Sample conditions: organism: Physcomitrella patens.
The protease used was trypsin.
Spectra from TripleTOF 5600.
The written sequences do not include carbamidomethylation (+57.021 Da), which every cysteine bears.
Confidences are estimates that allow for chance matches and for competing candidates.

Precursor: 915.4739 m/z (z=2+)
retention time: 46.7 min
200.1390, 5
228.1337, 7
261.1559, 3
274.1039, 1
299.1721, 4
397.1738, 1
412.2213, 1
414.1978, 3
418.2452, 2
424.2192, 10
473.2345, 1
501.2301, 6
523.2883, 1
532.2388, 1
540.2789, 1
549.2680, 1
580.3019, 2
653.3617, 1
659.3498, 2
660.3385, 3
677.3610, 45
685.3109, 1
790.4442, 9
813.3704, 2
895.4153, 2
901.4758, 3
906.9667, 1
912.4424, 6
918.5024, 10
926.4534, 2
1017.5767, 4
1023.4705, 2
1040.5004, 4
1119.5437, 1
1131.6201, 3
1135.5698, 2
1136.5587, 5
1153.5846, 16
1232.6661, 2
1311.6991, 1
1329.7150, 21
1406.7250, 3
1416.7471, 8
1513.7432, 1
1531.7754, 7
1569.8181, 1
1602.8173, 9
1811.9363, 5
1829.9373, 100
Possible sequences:
* NIADSPTNVQLPGVYNK	99%
Modified residues: none | Theoretical neutral mass: 1828.9319 Da | Mass error: +0.7 ppm | Bonds covered: 14 of 16 | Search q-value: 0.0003 | Specificity: one end was not made by the enzyme | Order not shown by the fragments: N1-I2, N16-K17
Interpreted peaks: 200.1390 a2+ | 228.1337 b2+ | 261.1559 y2+ | 274.1039 internal ADS | 299.1721 b3+ | 397.1738 b4-NH3+ | 412.2213 internal PTNV | 414.1978 b4+ | 424.2192 y3+ | 473.2345 a5+ | 501.2301 b5+ | 523.2883 y4+ | 540.2789 internal PTNVQ | 580.3019 y5+ | 653.3617 internal PTNVQL | 660.3385 y6-NH3+ | 677.3610 y6+ | 790.4442 y7+ | 813.3704 b8+ | 895.4153 b9-NH3+ | 901.4758 y8-NH3+ | 906.9667 precursor-NH3++ | 912.4424 b9+ | 918.5024 y8+ | 1017.5767 y9+ | 1023.4705 b10-NH3+ | 1040.5004 b10+ | 1131.6201 y10+ | 1135.5698 b11-H2O+ | 1136.5587 b11-NH3+ | 1153.5846 b11+ | 1232.6661 y11+ | 1311.6991 y12-H2O+ | 1329.7150 y12+ | 1406.7250 b14+ | 1416.7471 y13+ | 1531.7754 y14+ | 1602.8173 y15+ | 1829.9373 precursor+